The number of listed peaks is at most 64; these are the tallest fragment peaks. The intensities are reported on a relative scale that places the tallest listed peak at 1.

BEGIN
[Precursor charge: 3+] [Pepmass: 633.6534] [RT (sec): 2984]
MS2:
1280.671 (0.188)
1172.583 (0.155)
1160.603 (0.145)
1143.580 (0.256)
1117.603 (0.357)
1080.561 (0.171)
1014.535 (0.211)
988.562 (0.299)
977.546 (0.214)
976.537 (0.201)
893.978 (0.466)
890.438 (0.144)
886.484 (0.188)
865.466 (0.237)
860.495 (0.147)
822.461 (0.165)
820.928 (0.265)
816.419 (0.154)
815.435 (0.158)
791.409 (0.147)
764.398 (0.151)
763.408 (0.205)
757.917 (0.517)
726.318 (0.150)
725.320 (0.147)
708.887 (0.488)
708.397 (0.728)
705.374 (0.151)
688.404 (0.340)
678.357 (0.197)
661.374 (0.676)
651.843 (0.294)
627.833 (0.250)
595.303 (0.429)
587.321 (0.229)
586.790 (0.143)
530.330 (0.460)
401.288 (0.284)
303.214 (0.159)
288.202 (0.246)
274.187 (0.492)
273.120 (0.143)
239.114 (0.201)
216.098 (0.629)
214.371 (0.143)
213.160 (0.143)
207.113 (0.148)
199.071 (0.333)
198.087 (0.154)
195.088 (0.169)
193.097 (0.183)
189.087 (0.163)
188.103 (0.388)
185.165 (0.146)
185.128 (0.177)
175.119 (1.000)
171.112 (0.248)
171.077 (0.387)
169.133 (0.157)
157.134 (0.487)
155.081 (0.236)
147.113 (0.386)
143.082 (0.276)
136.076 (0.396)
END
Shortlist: unidentified

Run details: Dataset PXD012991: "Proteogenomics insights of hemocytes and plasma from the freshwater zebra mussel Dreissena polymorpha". The sample analysed here came from Dreissena polymorpha. Protease used: trypsin. Mass spectrometer: Q Exactive.